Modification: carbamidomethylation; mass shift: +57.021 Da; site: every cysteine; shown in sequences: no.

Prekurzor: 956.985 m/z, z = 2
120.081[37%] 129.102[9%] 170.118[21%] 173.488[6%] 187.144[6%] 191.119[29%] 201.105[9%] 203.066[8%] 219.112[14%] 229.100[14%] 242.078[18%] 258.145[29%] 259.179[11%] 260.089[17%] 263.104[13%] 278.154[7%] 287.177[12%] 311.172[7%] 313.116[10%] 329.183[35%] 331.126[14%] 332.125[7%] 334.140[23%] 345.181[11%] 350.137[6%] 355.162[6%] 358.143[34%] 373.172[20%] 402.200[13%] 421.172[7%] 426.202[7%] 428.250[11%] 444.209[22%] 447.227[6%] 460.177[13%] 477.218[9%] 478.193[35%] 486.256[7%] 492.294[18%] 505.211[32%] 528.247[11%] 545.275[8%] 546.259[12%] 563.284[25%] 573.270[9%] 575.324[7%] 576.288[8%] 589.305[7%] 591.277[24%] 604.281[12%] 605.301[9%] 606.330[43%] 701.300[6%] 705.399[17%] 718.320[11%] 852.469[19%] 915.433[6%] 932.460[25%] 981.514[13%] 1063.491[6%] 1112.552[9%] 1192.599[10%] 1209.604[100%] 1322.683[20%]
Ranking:
  AFDSGIIPMEFVNK[hydroxyisobutyryl]MK (0.90)
Mods: hydroxyisobutyrylation on K14
Chemical formula: C87H137N19O25S2
Theoretical neutral mass: 1911.9474 Da
Explained intensity: 77%
From protein: ATP-citrate synthase (Acly, Q91V92)
Position in protein: 939-954
Ion assignments:
  120.081 immonium F
  129.102 y(1)-H2O
  191.119 a(2)
  201.105 b(2)-H2O
  203.066 int DS
  219.112 b(2)
  229.100 int PM
  242.078 int DSG-H2O
  258.145 int SGI
  260.089 int DSG
  263.104 int FD
  278.154 y(2)
  329.183 int NK[hydroxyisobutyryl]
  332.125 int FDS-H2O
  334.140 b(3)
  350.137 int FDS
  358.143 int PME
  373.172 int DSGI
  421.172 b(4)
  428.250 int VNK[hydroxyisobutyryl]
  460.177 b(5)-H2O
  478.193 b(5)
  492.294 y(3)
  505.211 int PMEF
  563.284 a(6)
  573.270 b(6)-H2O
  575.324 int FVNK[hydroxyisobutyryl]
  589.305 y(4)-NH3
  591.277 b(6)
  604.281 int PMEFV
  605.301 y(9) 2+
  606.330 y(4)
  705.399 y(5)
  718.320 int PMEFVN
  852.469 y(6)
  932.460 b(9)
  981.514 y(7)
  1112.552 y(8)
  1209.604 y(9)
  1322.683 y(10)

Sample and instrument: Source organism: Mus musculus. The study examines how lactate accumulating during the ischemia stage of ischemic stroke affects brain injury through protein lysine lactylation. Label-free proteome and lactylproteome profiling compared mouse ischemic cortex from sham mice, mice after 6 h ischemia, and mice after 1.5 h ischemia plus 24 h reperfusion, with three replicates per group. Proteins were proteolysed with trypsin. MS2 spectra: HCD, acquired on Q Exactive Plus.